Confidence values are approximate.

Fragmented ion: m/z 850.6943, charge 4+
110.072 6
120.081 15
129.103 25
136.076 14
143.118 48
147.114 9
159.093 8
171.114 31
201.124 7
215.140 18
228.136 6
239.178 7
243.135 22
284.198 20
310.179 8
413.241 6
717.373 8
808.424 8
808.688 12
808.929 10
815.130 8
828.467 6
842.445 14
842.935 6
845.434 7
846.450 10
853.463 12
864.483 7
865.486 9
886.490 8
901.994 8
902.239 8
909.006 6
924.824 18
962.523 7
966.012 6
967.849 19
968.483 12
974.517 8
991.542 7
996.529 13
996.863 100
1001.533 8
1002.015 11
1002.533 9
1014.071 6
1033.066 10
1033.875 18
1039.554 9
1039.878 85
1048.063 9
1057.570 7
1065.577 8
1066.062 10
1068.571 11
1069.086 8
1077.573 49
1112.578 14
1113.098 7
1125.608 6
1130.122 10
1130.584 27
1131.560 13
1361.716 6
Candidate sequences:
1. GLLESEDVDAIKKASDELAQASHKLAEQLYK (good, 90%)
Mods: none | Chemical formula: C148H243N39O52 | Calculated monoisotopic mass: 3398.7569 Da | Precursor mass error: -2.6 ppm | Share of listed intensity explained: 25% | From protein: Chaperone protein DnaK (dnaK, Q72DW8) | Position in protein: 569-599 | Species: Nitratidesulfovibrio vulgaris | Observed mass: 3398.748 Da | Residues the ladder does not order: G1-L2, S5-K12, S15-K24, L25-L29
What each peak is:
110.072 6 [imm(H)]
120.081 15 [n/a]
129.103 25 [y1-H2O]
136.076 14 [imm(Y)]
143.118 48 [a2]
147.114 9 [y1]
159.093 8 [n/a]
171.114 31 [b2]
201.124 7 [n/a]
215.140 18 [n/a]
228.136 6 [n/a]
239.178 7 [n/a]
243.135 22 [n/a]
284.198 20 [b3]
310.179 8 [y2]
413.241 6 [b4]
717.373 8 [n/a]
808.424 8 [n/a]
808.688 12 [n/a]
808.929 10 [n/a]
815.130 8 [n/a]
828.467 6 [n/a]
842.445 14 [n/a]
842.935 6 [n/a]
845.434 7 [n/a]
846.450 10 [precursor-NH3⁴⁺]
853.463 12 [n/a]
864.483 7 [y7]
865.486 9 [n/a]
886.490 8 [n/a]
901.994 8 [n/a]
902.239 8 [n/a]
909.006 6 [n/a]
924.824 18 [n/a]
962.523 7 [n/a]
966.012 6 [y17²⁺]
967.849 19 [n/a]
968.483 12 [n/a]
974.517 8 [n/a]
991.542 7 [n/a]
996.529 13 [y27³⁺]
996.863 100 [n/a]
1001.533 8 [y18²⁺]
1002.015 11 [n/a]
1002.533 9 [n/a]
1014.071 6 [n/a]
1033.066 10 [n/a]
1033.875 18 [n/a]
1039.554 9 [y28³⁺]
1039.878 85 [n/a]
1048.063 9 [n/a]
1057.570 7 [n/a]
1065.577 8 [y19²⁺]
1066.062 10 [n/a]
1068.571 11 [n/a]
1069.086 8 [n/a]
1077.573 49 [n/a]
1112.578 14 [n/a]
1113.098 7 [n/a]
1125.608 6 [n/a]
1130.122 10 [n/a]
1130.584 27 [n/a]
1131.560 13 [n/a]
1361.716 6 [n/a]

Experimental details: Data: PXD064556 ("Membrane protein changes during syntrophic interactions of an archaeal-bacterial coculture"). Organisms in this study: Nitratidesulfovibrio vulgaris str. Hildenborough and Methanococcus maripaludis S2. Digested with trypsin. Fragmentation: HCD; instrument: Orbitrap Exploris 480.